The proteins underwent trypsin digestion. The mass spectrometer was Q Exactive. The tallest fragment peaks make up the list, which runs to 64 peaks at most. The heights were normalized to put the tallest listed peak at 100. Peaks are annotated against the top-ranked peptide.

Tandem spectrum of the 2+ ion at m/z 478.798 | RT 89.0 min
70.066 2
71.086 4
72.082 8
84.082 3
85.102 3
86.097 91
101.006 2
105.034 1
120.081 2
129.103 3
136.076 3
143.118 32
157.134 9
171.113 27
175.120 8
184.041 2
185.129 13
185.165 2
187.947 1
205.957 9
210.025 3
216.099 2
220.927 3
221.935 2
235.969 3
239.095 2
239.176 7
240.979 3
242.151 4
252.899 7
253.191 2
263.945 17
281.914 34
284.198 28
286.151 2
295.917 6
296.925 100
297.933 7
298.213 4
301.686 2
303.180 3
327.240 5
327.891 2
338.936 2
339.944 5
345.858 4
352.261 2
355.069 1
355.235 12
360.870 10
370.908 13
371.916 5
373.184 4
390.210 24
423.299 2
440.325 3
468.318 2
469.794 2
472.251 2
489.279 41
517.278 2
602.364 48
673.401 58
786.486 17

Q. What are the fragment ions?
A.
175.120  y_1 +R
303.180  y_2 +Q
390.210  y_3 +S
489.279  y_4 +V
602.364  y_5 +L
301.686  y_5^2+
673.401  y_6 +A
786.486  y_7 +L
171.113  b_2 +GL
284.198  b_3 +L
355.235  b_4 +A
468.318  b_5 +L
286.151  y_2-NH3
373.184  y_3-NH3
472.251  y_4-NH3
143.118  a_2
327.240  a_4
440.325  a_5
469.794  p-H2O^2+
157.134  LA-CO internal
185.129  LA internal
216.099  SQ internal
298.213  LLA internal
72.082  V immonium
86.097  L/I immonium

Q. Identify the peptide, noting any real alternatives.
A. GLLALVSQR
Est. probability: 0.99

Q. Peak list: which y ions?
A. y1, y2, y3, y4, y5, y6 and y7.

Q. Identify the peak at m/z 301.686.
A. The ion at m/z 301.686 is y_5^2+, corresponding to the last 5 residues (LVSQR), charge 2+.